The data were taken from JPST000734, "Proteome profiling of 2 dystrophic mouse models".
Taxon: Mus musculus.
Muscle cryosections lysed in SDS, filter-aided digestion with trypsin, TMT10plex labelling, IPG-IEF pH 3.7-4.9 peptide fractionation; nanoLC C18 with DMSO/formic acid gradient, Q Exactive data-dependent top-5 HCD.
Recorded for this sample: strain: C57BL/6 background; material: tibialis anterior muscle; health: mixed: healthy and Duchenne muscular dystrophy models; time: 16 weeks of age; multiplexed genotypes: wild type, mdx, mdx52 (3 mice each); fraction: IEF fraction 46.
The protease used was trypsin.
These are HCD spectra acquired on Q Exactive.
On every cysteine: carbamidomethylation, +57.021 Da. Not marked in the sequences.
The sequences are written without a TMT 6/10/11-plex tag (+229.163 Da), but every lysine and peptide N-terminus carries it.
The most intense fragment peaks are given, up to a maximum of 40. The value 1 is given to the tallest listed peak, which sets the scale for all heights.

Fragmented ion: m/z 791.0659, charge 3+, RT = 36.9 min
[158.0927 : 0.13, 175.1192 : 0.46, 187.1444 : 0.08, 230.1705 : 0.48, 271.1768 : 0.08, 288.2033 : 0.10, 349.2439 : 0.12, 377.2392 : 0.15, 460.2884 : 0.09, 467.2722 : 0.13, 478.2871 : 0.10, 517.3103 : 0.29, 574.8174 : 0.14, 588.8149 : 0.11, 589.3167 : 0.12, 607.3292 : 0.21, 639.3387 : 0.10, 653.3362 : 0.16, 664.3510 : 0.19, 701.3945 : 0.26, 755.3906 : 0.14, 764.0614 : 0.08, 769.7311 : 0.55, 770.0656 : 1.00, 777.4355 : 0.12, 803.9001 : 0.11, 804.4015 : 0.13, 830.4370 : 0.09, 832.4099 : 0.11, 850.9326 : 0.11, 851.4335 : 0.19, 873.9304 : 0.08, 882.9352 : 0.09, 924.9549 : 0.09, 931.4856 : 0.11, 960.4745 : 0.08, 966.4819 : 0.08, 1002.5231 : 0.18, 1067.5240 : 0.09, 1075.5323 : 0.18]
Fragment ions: 175.1192 y1, 288.2033 y2, 460.2884 y4, 377.2392 b1, 478.2871 b2, 607.3292 b3, 664.3510 b4, 777.4355 b5, 467.2722 b6^2+, 588.8149 b8^2+, 653.3362 b9^2+, 803.9001 b12^2+, 832.4099 b13^2+, 882.9352 b14^2+, 158.0927 y1-NH3, 271.1768 y2-NH3, 701.3945 y7-CH4SO, 830.4370 y8-CH4SO, 931.4856 y9-CH4SO, 1002.5231 y10-CH4SO, 589.3167 b3-H2O, 873.9304 b14-H2O^2+, 349.2439 a1, 769.7311 p-CH4SO^3+, 230.1705 whole tag, 770.0656 p-CH4SO^3+ 13C, 804.4015 b12^2+ 13C
Best match: FTEGLRNEEATEGTM(ox)ATLR, 99%
Molecular formula: C96[13C]4H164N27[15N]O36S
Calculated monoisotopic mass: 2370.1688 Da
Protein's organism: Mus musculus